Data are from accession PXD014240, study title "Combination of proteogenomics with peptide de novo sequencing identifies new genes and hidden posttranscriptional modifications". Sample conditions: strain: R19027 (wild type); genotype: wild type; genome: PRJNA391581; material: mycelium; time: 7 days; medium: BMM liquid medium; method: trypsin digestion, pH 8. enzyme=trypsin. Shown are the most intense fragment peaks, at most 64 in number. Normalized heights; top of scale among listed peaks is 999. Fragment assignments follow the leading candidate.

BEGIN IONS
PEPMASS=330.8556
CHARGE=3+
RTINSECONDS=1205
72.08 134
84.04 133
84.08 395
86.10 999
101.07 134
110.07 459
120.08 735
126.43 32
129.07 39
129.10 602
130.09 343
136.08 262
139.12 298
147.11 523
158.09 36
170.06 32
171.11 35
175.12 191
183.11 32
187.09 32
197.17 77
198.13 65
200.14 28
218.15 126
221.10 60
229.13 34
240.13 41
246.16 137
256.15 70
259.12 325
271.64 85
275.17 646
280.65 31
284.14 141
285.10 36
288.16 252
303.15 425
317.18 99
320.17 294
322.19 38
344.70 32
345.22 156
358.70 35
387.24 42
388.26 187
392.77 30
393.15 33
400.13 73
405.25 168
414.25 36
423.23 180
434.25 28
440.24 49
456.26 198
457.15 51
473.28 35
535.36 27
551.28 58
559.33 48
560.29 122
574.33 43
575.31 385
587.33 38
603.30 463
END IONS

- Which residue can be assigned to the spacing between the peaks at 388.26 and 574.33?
  Gap 186.07: tryptophan (W), residue mass 186.08.

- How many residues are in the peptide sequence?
  8 residues in total.

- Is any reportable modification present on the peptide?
  None to report.

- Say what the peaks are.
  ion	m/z
immonium L/I	86.10
y3	275.17
y1-H2O	129.10
y1	147.11
b4	603.30
b2-NH3	303.15
immonium K-NH3	84.08
a4	575.31
y1-NH3	130.09
b2	320.17
immonium Y	136.08
y4	388.26
y2	218.15
internal-RPW	440.24
y5	574.33
y7²⁺	414.25
b5²⁺	358.70
y2-H2O	200.14

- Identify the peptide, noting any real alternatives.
    YRPWLGAK: 0.99